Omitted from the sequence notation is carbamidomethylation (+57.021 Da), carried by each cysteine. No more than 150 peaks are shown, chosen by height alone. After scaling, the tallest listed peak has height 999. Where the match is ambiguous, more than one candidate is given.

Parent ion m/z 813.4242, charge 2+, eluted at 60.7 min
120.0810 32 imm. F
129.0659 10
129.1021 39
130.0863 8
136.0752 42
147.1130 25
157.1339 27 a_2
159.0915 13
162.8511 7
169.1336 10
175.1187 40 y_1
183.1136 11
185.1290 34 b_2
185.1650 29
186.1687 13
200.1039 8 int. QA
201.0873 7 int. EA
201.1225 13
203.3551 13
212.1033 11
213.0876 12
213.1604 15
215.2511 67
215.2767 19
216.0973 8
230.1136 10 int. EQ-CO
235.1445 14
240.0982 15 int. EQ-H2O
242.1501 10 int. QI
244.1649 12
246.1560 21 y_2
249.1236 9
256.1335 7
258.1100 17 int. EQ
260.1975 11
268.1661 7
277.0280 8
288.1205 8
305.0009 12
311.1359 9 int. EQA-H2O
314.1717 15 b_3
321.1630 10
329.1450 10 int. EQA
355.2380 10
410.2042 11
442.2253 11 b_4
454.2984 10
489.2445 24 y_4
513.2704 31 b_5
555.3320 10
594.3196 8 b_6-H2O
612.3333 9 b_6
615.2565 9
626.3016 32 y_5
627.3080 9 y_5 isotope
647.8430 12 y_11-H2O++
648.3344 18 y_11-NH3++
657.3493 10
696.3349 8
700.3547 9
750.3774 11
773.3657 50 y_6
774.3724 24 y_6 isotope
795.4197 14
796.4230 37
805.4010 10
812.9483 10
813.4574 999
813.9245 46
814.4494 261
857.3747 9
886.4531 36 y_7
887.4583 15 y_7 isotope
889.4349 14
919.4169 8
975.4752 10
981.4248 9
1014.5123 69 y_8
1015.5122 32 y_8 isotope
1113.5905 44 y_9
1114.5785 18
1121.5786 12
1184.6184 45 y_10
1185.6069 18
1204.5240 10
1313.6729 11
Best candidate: ALEQAVQIFHNEAR (0.99)
Modified residues: none | Formula: C71H112N22O22 | Monoisotopic mass: 1624.8322 Da | Share of listed intensity explained: 26% | Precursor neutral mass: 1624.834 Da | Residues whose order the peaks leave open: A1-L2, N11-E12

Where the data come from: Enzyme used for proteolysis: trypsin. Setup: Q Exactive HF-X, HCD.